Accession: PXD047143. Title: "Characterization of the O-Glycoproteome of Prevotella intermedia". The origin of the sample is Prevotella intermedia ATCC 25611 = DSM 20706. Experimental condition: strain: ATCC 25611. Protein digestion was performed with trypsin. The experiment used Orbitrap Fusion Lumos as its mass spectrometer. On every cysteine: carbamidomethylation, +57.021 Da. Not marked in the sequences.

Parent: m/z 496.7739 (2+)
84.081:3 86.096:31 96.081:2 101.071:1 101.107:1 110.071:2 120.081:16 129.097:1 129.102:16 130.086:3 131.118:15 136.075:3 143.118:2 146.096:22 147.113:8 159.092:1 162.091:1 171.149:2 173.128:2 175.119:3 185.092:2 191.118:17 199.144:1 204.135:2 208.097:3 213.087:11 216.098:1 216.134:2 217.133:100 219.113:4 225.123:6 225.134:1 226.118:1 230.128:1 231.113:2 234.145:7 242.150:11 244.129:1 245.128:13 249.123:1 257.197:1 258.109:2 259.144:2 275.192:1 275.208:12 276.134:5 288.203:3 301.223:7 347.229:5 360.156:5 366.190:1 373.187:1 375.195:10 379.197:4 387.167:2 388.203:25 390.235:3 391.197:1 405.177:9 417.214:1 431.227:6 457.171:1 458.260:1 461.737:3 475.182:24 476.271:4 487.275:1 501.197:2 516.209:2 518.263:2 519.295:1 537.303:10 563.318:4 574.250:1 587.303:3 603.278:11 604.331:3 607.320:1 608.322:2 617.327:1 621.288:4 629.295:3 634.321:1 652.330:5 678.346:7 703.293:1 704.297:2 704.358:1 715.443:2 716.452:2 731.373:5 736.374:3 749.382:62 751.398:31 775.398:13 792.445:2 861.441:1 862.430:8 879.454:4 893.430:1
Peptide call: LQFQEISK
Confidence: secure, 99%
Other candidates: none
Modified residues: none
Precursor error: -0.6 ppm
Intensity explained: 28%
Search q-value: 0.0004
Source protein: Phenylalanine--tRNA ligase beta subunit (pheT, A0A2A6EHW7)
Observed mass: 991.533 Da
Order not fixed by the main ion series: none
Labelled peaks: imm. L/I at 86.10, y6 at 751.40, y1-H2O at 129.10, imm. F at 120.08, b2 at 242.15, int(FQE) at 405.18, y7-NH3 at 862.43, y1 at 147.11, y2 at 234.15, b2-NH3 at 225.12, y7-H2O 2+ at 431.23, y3 at 347.23, y4 at 476.27, y7 at 879.45, imm. K-NH3 at 84.08, b5-NH3 at 629.30, y1-NH3 at 130.09, y5-NH3 at 587.30, y5 at 604.33, int(FQE-H2O) at 387.17, y2-H2O at 216.13, int(FQEI) at 518.26, y4-H2O at 458.26, y7-H2O at 861.44, imm. K at 101.11, imm. Q at 101.07, y4-NH3 2+ at 230.13